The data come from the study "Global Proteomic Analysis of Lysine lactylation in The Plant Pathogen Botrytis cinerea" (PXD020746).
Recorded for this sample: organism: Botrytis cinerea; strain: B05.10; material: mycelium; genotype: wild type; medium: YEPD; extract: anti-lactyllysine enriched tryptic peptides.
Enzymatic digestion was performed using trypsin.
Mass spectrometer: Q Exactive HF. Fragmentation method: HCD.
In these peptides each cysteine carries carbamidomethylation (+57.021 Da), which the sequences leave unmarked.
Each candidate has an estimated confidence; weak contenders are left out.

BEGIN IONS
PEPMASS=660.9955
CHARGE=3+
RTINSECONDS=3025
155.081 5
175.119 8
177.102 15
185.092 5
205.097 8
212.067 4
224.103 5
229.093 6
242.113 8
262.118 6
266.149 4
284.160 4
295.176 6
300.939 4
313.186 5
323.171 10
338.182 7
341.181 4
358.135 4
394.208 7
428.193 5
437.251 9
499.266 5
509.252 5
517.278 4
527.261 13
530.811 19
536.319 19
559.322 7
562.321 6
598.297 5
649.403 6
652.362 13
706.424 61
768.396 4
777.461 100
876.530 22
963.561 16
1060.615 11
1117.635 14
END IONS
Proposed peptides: {"NNEAQSYVDWLVHLHR": 0.90}
Modifications: none
Chemical formula: C88H129N27O26
Monoisotopic mass: 1979.9602 Da
Error: +2.3 ppm
Explained intensity: 7%
Bond coverage: 4 of 15
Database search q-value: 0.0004
Order not fixed by the main ion series: A4-V12, H13-H15
Annotation: [(175.119, "y1"), (212.067, "b2-NH3"), (229.093, "b2"), (358.135, "b3"), (562.321, "y4"), (768.396, "y12-NH3^2")]
Likely co-fragmented peptide: GFGPSVAGIVVYR, 2+, precursor 661.37. Ions: b2 205.097, b3 262.118, y2 338.182, y3 437.251, y4 536.319, y5 649.403, y6 706.424, y7 777.461, y8 876.530, y9 963.561, y10 1060.615, y11 1117.635